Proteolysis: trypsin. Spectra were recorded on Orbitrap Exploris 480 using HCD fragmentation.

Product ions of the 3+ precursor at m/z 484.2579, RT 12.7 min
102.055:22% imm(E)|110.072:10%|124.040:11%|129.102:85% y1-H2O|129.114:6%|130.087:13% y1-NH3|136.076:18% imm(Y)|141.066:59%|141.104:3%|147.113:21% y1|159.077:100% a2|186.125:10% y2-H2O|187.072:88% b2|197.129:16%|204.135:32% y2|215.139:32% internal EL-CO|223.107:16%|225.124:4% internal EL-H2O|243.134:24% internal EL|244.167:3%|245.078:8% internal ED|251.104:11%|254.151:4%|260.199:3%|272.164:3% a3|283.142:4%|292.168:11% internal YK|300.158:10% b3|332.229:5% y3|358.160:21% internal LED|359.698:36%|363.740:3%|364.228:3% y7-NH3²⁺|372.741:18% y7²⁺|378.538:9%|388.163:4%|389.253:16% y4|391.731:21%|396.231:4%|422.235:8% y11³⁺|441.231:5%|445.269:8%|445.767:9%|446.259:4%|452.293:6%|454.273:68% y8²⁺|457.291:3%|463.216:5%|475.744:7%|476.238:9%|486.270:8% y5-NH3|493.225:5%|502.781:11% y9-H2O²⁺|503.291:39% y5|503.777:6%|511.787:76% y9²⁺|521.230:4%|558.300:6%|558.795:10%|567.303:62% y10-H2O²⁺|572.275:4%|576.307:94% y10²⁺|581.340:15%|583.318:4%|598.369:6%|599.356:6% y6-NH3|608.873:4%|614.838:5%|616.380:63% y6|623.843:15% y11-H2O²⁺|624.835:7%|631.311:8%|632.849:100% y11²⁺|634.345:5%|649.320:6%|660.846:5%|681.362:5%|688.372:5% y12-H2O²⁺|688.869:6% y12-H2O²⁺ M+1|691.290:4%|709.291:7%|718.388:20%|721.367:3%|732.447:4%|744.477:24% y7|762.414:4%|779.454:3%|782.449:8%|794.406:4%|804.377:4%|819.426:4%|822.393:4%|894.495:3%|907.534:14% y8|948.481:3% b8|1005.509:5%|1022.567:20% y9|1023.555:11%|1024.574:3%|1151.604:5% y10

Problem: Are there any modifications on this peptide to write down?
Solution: No reportable modification.

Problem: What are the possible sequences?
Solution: GELEDYKLNGKGK
Probability: 0.99